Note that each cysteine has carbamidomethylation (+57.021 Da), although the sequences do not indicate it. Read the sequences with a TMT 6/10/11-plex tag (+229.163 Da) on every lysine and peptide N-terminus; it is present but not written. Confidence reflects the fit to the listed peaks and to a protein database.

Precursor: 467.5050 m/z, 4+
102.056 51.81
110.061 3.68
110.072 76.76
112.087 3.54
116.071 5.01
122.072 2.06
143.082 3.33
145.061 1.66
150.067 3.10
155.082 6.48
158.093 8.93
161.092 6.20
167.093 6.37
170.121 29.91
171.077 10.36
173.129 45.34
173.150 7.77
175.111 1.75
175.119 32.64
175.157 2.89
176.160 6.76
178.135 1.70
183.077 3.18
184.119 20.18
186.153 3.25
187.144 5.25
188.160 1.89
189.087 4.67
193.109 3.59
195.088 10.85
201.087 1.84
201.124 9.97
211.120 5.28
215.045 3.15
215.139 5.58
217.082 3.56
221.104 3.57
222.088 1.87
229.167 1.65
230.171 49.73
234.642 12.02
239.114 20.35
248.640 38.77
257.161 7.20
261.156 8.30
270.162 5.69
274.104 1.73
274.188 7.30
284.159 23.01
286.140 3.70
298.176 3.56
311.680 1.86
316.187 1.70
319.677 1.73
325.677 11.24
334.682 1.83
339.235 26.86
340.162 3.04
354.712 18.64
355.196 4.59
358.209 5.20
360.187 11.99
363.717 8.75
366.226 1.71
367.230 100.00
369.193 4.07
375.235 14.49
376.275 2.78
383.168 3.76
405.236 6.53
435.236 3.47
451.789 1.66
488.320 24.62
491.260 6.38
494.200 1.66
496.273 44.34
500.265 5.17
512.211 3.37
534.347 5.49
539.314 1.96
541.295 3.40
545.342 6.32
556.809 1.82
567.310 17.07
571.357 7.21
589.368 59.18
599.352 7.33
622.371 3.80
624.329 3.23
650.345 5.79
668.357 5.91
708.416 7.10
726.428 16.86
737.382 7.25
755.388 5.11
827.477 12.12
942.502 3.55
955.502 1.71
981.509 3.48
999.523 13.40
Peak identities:
| m/z | ion |
|---|---|
| 175.119 | y1 +R |
| 274.188 | y2 +V |
| 375.235 | y3 +T |
| 488.320 | y4 +L |
| 589.368 | y5 +T |
| 726.428 | y6 +H |
| 363.717 | y6(2+) |
| 827.477 | y7 +T |
| 942.502 | y8 +D |
| 999.523 | y9 +G |
| 500.265 | y9(2+) |
| 556.809 | y10(2+) +L |
| 367.230 | b1 +H |
| 184.119 | b1(2+) |
| 496.273 | b2 +E |
| 248.640 | b2(2+) |
| 567.310 | b3 +A |
| 284.159 | b3(2+) |
| 668.357 | b4 +T |
| 334.682 | b4(2+) |
| 755.388 | b5 +S |
| 158.093 | y1-NH3 |
| 257.161 | y2-NH3 |
| 358.209 | y3-NH3 |
| 571.357 | y5-H2O |
| 708.416 | y6-H2O |
| 354.712 | y6-H2O(2+) |
| 405.236 | y7-H2O(2+) |
| 981.509 | y9-H2O |
| 491.260 | y9-H2O(2+) |
| 650.345 | b4-H2O |
| 325.677 | b4-H2O(2+) |
| 737.382 | b5-H2O |
| 369.193 | b5-H2O(2+) |
| 339.235 | a1 |
| 539.314 | a3 |
| 161.092 | internal-TS-CO |
| 171.077 | internal-TS-H2O |
| 173.129 | internal-SL-CO |
| 183.077 | internal-EA-H2O |
| 187.144 | internal-TL-CO |
| 189.087 | internal-TS |
| 201.087 | internal-EA |
| 201.124 | internal-SL |
| 211.120 | internal-TH-CO |
| 215.139 | internal-TL |
| 217.082 | internal-DT |
| 221.104 | internal-TH-H2O |
| 239.114 | internal-TH |
| 274.104 | internal-GDT |
| 286.140 | internal-LGD |
| 298.176 | internal-TLT-H2O |
| 316.187 | internal-TLT |
| 340.162 | internal-THT |
| 102.056 | immonium E |
| 110.072 | immonium H |
| 112.087 | immonium R-NH3 |
| 230.171 | intact tag |
Rank 1: HEATSLGDTHTLTVR [99%]
Formula: C76[13C]4H132N23[15N]O27
Calculated monoisotopic mass: 1865.9798 Da
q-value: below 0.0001
Species: Mus musculus

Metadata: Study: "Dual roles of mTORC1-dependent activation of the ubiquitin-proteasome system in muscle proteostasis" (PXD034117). The biological source of the sample is Mus musculus. Digestion protease: trypsin. Acquisition was done on Q Exactive HF.